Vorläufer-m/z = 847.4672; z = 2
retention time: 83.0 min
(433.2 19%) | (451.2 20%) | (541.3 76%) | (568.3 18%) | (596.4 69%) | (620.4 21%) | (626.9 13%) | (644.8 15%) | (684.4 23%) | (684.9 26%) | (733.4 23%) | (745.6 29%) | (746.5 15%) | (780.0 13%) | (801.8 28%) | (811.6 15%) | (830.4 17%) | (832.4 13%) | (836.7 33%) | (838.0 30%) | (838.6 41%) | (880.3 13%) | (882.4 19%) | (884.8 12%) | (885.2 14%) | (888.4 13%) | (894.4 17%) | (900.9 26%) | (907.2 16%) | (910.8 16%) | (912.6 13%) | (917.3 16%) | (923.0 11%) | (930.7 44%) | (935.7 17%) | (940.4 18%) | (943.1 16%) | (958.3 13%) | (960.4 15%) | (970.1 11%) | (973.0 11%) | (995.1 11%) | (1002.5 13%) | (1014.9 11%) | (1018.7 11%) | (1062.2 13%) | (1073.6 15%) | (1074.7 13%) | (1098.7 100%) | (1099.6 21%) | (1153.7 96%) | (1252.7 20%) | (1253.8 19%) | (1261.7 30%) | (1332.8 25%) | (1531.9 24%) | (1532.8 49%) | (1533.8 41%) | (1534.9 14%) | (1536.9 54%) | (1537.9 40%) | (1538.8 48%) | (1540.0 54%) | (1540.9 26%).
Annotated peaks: 541.3 [y5]; 888.4 [y8 +SME]; 1098.7 [y10 +PL]; 1261.7 [y11 +Y]; 1332.8 [y12 +A]; 433.2 [b2 +[TMTpro]-GA]; 596.4 [b3 +Y]; 1153.7 [b8]; 568.3 [a3]; 838.6 [prec-18^2]; 1099.6 [y10 iso1]
Ranking:
* [TMTpro]-GAYPLSMEPIGVR	0.98
Molecular formula: C70[13C]7H125N17[15N]2O21S; Calculated monoisotopic mass: 1692.9194 Da; Mass error: +0.3 ppm; Cleavages seen: 5 of 12; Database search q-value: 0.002; Order taken from the database: P4-L5, S6-E8, P9-R13

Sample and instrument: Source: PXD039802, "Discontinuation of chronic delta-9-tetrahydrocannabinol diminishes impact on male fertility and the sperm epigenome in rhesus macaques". Derived from Macaca mulatta. Enzyme: trypsin. Instrument of acquisition: Orbitrap Fusion. Fragments were measured at unit resolution, so match them within 0.5 m/z.